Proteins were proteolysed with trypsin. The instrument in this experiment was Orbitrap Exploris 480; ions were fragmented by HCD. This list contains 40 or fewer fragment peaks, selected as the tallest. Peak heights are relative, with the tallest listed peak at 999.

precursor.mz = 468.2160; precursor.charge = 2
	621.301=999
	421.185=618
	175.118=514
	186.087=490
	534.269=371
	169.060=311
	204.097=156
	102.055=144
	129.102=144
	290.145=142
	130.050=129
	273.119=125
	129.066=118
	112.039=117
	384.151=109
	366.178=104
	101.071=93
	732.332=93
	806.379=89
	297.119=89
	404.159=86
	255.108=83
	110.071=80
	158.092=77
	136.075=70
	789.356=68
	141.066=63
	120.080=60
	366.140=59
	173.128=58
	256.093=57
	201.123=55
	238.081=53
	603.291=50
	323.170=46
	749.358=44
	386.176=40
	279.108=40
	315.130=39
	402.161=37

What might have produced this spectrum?
[+42.0106]-SGQSIMDR
Assignment confidence: almost certain, 99%
Alternatives: n/a

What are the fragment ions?
imm(Q) = 101.071, a1 = 102.055, b1 = 130.050, y1-NH3 = 158.092, b2-H2O = 169.060, int SI-CO = 173.128, y1 = 175.118, int GQ = 186.087, int SI = 201.123, y2-NH3 = 273.119, y2 = 290.145, b3-H2O = 297.119, b3 = 315.130, y6-H2O++ = 366.178, b4-H2O = 384.151, b4 = 402.161, y3-NH3 = 404.159, y3 = 421.185, y4 = 534.269, y5-H2O = 603.291, y5 = 621.301, y6-NH3 = 732.332, y6 = 749.358, y7-NH3 = 789.356, y7 = 806.379

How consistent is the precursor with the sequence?
Calculated m/z: 468.2162; error: -0.4 ppm.

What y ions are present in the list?
y1, y2, y3, y4, y5, y6 and y7.

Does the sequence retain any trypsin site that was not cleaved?
None present.

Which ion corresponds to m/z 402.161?
The peak at m/z 402.161 is b4: the first 4 residues (SGQS), charge 1+.